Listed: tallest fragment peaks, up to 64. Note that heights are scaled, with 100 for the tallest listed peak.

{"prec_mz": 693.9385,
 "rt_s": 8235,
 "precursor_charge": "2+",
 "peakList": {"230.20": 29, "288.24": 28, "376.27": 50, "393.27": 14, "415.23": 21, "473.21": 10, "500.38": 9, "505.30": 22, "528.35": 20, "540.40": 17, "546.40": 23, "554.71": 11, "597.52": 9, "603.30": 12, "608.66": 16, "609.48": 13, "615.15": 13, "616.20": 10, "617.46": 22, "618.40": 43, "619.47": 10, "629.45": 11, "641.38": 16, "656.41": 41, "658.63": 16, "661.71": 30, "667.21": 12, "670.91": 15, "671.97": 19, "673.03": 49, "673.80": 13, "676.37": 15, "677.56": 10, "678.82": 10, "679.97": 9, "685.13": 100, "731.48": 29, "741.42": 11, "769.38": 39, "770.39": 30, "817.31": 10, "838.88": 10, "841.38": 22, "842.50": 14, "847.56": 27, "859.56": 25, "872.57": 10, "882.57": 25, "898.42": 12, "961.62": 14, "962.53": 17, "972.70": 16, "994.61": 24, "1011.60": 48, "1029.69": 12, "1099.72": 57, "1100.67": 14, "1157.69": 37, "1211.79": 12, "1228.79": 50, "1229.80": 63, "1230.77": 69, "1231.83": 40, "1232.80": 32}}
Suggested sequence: [TMT6plex]-GQLQILEK[TMT6plex]
P(correct): 0.99
Error: -1.7 ppm; Explained intensity: 35%; Bond coverage: 7 of 7; From protein: Regulator of microtubule dynamics protein 2 (Rmdn2, Q498D5); Position in protein: 71-78; Organism: Rattus norvegicus; Neutral mass: 1385.862 Da; Order not fixed by the main ion series: none
Peak annotations:
685.13: precursor-H2O(2+)
376.27: y1
1011.60: b7
618.40: y3
656.41: b4
769.38: b5
731.48: y4
859.56: y5
882.57: b6
994.61: b7-NH3
505.30: y2
415.23: b2
528.35: b3
972.70: y6
1100.67: y7
619.47: y3 13C
500.38: a3

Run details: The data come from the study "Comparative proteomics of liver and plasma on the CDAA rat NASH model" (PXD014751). Species: Rattus norvegicus. Experimental condition: strain: Han Wistar (RjHan:WI); time: 12 weeks on diet; diet: CDAA and CSAA animals mixed in one TMT plex. Protease used: trypsin. MS2 spectra: CID, acquired on Orbitrap Fusion Lumos. The fragment scans are low resolution (about ±0.5 m/z).